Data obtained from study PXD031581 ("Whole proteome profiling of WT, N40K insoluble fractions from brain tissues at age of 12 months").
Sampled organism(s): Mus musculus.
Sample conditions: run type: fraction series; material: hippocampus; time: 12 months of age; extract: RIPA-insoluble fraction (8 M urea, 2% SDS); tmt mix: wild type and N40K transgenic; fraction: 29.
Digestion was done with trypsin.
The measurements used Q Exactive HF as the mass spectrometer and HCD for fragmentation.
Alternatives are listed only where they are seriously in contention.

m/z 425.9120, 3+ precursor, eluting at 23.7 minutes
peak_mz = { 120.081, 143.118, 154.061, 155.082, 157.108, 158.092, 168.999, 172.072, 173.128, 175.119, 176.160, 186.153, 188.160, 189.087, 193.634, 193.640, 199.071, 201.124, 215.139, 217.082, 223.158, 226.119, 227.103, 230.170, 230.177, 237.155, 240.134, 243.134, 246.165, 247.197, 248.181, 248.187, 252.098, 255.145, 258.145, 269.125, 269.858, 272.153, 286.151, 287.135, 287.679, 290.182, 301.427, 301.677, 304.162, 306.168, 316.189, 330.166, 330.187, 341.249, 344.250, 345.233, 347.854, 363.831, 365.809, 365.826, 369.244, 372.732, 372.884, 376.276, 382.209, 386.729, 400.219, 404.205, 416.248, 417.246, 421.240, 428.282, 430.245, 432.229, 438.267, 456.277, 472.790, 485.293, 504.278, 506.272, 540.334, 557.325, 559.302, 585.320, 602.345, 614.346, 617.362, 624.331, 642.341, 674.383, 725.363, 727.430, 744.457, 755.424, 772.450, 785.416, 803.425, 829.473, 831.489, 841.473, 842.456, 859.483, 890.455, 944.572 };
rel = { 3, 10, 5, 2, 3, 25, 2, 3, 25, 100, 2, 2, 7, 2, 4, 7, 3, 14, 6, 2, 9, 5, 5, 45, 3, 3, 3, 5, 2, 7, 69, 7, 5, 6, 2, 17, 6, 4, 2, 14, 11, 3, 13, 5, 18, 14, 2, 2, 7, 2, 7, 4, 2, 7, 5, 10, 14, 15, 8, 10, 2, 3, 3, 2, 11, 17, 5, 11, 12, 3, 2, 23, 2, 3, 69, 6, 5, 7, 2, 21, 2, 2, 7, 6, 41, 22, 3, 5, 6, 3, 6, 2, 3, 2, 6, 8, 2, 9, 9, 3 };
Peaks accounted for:
m/z 175.12: y1
m/z 504.28: y4
m/z 230.17: intact tag
m/z 642.34: b4-NH3
m/z 158.09: y1-NH3
m/z 173.13: int. LS-CO
m/z 456.28: b2-NH3
m/z 674.38: y6
m/z 585.32: b3-NH3
m/z 304.16: y2
m/z 417.25: y3
m/z 287.14: y2-NH3
m/z 201.12: int. LS
m/z 430.25: b6++
m/z 859.48: b6
m/z 890.46: y8
m/z 841.47: b6-H2O
m/z 330.19: b4++
m/z 617.36: y5
m/z 193.64: b1++
m/z 772.45: b5
m/z 831.49: a6
m/z 215.14: int. LE-CO
m/z 744.46: a5
m/z 301.68: b3++
m/z 243.13: int. LE
m/z 421.24: b6-H2O++
m/z 240.13: int. GLS-H2O
m/z 400.22: y3-NH3
m/z 803.43: y7
m/z 157.11: y1-H2O
m/z 199.07: int. SE-H2O
m/z 755.42: b5-NH3
m/z 386.73: b5++
m/z 237.16: b2++
m/z 602.35: b3
m/z 330.17: int. SLE
m/z 189.09: int. SE-CO
m/z 258.15: int. GLS
m/z 785.42: y7-H2O
m/z 217.08: int. SE
m/z 286.15: y2-H2O
m/z 842.46: b6-NH3
Peptide: (+229.16)-RSEGLSLER
Est. probability: 99%
Modified residues: a TMT 6/10/11-plex tag on the N-terminus; Matched intensity: 60%; Bonds covered: 8 of 8; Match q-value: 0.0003